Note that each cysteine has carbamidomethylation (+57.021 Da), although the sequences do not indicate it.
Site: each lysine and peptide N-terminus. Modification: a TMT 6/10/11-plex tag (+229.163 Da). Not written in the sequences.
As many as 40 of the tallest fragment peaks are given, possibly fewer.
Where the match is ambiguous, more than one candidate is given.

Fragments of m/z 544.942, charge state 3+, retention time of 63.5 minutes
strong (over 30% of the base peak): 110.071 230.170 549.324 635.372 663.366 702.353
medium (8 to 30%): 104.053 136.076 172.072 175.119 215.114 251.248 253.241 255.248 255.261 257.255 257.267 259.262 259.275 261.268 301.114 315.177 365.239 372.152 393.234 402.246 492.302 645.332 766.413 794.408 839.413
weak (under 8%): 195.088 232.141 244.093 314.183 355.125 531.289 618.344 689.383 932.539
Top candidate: YVGNMHGNEAVGR
Reliability: 0.99
Lower-ranked matches: none found
Modified residues: only the fixed ones
Peak labels: y1 (175.119) | y2 (232.141) | y4 (402.246) | y5 (531.289) | y6 (645.332) | y7 (702.353) | y8 (839.413) | b1 (393.234) | b2 (492.302) | b3 (549.324) | b4 (663.366) | b5 (794.408) | y2-NH3 (215.114) | y3-NH3 (314.183) | a1 (365.239) | a4 (635.372) | a5 (766.413) | int GN (172.072) | int HG (195.088) | int NE (244.093) | int GNE (301.114) | int GNEA (372.152) | M immonium (104.053) | H immonium (110.071) | Y immonium (136.076) | whole tag (230.170)

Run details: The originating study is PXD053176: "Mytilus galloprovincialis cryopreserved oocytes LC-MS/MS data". The sample was taken from Mytilus galloprovincialis. Experimental condition: material: oocytes; multiplexed conditions: seawater control, DMSO 1.5 M, ethylene glycol 1.5 M, each cryoprotectant with flash freezing or monitored slow freezing; fraction: 3. The sample was digested using trypsin. Acquisition instrument: LTQ Orbitrap Elite.